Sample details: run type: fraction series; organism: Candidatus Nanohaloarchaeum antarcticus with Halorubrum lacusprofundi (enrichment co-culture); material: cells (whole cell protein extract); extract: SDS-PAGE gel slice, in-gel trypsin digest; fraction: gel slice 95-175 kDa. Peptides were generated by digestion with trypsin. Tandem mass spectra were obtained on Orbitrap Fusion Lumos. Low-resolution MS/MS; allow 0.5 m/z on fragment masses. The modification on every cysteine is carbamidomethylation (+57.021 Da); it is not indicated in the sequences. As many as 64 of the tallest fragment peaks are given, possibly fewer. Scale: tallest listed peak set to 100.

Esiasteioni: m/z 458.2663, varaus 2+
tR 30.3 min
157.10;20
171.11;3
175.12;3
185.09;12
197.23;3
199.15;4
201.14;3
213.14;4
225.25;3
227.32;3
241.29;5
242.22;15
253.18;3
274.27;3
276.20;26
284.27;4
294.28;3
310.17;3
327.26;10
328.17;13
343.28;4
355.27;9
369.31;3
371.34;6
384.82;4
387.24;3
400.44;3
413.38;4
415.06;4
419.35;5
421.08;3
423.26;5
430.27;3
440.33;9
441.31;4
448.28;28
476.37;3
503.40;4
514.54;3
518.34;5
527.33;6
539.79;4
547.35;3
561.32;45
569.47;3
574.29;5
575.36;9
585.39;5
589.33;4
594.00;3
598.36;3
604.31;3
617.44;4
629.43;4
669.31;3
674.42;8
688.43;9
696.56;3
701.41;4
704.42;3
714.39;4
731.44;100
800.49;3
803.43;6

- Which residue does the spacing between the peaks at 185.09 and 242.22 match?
  That is a gap of 57.13, so it matches glycine (G) (residue mass 57.02).

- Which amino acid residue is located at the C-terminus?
  It is arginine (R).

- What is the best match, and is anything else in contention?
  ALGLIGDTR
Assignment confidence: near certain

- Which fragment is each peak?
  157.10 y1-H2O or a2
175.12 y1
185.09 b2
242.22 b3
276.20 y2
327.26 a4
355.27 b4
430.27 y4-H2O
440.33 a5
448.28 y4
561.32 y5
674.42 y6
714.39 y7-NH3
731.44 y7